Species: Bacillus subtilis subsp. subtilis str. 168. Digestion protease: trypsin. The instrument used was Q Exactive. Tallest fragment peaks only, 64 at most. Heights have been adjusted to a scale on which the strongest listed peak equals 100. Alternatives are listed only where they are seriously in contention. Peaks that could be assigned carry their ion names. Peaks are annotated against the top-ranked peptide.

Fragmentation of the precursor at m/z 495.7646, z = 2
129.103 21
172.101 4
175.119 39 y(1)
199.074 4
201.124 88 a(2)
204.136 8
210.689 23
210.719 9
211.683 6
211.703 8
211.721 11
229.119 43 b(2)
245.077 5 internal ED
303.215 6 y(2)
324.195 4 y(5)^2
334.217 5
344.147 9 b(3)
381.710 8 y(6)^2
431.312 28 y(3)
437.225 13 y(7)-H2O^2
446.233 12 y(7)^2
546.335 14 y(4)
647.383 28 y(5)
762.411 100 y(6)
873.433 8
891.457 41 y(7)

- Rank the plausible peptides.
  VEDTDKKR, probability 99%